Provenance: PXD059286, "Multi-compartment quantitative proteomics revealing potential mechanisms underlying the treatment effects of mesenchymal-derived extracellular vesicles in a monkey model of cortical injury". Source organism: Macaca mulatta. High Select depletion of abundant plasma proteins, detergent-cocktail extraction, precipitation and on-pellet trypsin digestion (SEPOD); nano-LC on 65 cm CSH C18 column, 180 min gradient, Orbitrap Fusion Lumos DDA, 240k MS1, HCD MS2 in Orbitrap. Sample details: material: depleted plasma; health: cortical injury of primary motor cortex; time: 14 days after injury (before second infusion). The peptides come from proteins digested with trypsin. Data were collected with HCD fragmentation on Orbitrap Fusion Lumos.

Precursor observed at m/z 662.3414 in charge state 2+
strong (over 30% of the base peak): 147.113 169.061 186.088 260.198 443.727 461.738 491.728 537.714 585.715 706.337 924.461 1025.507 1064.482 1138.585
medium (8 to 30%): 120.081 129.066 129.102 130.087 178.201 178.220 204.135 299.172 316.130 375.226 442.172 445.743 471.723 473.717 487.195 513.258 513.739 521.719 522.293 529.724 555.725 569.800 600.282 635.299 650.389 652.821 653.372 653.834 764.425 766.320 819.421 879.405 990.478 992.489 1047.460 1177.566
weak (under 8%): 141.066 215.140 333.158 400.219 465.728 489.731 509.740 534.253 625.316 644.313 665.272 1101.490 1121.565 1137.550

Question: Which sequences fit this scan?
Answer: {"GQLTC[Carbamidomethyl]NKFDLK": 0.99}

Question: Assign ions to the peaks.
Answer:
  147.113 y1+
  260.198 y2+
  375.226 y3+
  522.293 y4+
  650.389 y5+
  764.425 y6+
  924.461 y7+
  1025.507 y8+
  513.258 y8++
  1138.585 y9+
  569.800 y9++
  186.088 b2+
  299.172 b3+
  400.219 b4+
  1064.482 b9+
  1177.566 b10+
  129.102 y1-H2O+
  130.087 y1-NH3+
  1121.565 y9-NH3+
  625.316 y10-NH3++
  169.061 b2-NH3+
  1047.460 b9-NH3+
  653.834 precursor-NH3++
  215.140 internal-LT
  120.081 Imm-F
Likely interfering peptide: QGFGNIATNTDGK (2+), giving y2+ 204.135, b3+ 333.158, y5+ 534.253, y6+ 635.299, y7+ 706.337, y8+ 819.421, y11+ 1137.550